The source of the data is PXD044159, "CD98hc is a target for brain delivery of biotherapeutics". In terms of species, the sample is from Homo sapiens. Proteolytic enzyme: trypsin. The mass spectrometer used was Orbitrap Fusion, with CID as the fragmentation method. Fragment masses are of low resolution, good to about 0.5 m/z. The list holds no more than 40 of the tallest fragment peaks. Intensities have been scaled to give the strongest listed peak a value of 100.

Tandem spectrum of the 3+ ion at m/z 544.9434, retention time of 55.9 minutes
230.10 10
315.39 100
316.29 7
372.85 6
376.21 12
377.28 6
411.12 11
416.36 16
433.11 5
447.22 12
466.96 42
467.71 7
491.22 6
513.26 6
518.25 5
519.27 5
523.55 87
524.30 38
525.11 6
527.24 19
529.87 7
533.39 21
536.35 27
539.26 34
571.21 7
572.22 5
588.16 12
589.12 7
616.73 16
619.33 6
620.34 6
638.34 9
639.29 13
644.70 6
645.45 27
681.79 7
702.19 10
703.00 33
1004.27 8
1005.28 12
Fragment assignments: {"376.21": "y1", "315.39": "y3²⁺", "372.85": "y4²⁺", "416.36": "y5²⁺", "466.96": "y6²⁺", "523.55": "y7²⁺", "616.73": "y8²⁺", "644.70": "y9²⁺", "702.19": "y10²⁺", "230.10": "b2", "588.16": "b5", "1004.27": "b9", "571.21": "b5-NH3", "539.26": "precursor-H2O³⁺"}
Interpretation: DNDGWLTSDPRK[TMT6plex] (0.99)
PTMs: a TMT 6/10/11-plex tag on K12
Elemental formula: C67[13C]4H110N19[15N]O24
Monoisotopic mass: 1631.8106 Da
Mass error: -1.4 ppm
Share of listed intensity explained: 54%
Bonds covered: 9 of 11
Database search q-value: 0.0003
Source protein: Fibrinogen beta chain (FGB, P02675)
Protein positions: 411-422
Measured neutral mass: 1631.808 Da
Residues whose order the peaks leave open: D1-N2, P10-R11